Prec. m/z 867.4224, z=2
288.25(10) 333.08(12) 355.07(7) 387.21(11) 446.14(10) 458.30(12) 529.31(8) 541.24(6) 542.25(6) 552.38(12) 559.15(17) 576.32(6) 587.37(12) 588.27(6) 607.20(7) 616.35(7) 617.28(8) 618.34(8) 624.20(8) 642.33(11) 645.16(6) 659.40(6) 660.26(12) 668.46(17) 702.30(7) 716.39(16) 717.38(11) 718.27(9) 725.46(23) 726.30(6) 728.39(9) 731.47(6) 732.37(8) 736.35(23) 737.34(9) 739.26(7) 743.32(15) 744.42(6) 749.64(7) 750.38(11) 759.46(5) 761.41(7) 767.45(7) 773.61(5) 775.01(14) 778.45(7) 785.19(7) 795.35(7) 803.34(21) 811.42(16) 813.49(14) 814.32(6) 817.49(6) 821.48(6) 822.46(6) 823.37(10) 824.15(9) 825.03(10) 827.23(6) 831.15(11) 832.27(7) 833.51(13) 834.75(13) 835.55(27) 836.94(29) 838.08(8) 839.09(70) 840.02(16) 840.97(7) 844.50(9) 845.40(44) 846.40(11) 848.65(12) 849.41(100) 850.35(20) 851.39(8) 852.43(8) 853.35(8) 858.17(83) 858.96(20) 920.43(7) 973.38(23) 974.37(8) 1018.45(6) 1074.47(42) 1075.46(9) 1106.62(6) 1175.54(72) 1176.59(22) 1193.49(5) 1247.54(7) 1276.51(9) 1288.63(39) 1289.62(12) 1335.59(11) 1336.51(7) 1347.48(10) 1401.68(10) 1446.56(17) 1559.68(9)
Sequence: DGC[+57.0215]ILTTQEEEAVIR [99%]
Mods: carbamidomethylation on C3
Chemical formula: C71H120N20O28S
Theoretical neutral mass: 1732.8302 Da
Error: +0.0 ppm
Share of listed intensity explained: 41%
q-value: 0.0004
Precursor neutral mass: 1732.830 Da
Peptide ends: one end was not made by the enzyme
Matched peaks: 288.25 y2+; 387.21 y3+; 458.30 y4+; 587.37 y5+; 716.39 y6+; 845.40 y7+; 973.38 y8+; 1074.47 y9+; 1175.54 y10+; 1288.63 y11+; 1401.68 y12+; 333.08 b3+; 446.14 b4+; 559.15 b5+; 660.26 b6+; 761.41 b7+; 1018.45 b9+; 1276.51 b11+; 1347.48 b12+; 1446.56 b13+; 1559.68 b14+; 541.24 b5-H2O+; 642.33 b6-H2O+; 743.32 b7-H2O+; 858.17 parent-H2O++; 744.42 b7-H2O+ M+1; 846.40 y7+ M+1; 974.37 y8+ M+1; 1075.46 y9+ M+1; 1176.59 y10+ M+1; 1289.62 y11+ M+1

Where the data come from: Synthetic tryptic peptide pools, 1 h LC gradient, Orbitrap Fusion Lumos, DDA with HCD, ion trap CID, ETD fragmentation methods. Experimental condition: run type: standard; material: synthetic tryptic peptide pool. For these spectra the fragmentation method was CID. MS2 resolution: low (0.5 m/z tolerance). Sample: chemically synthesised peptides.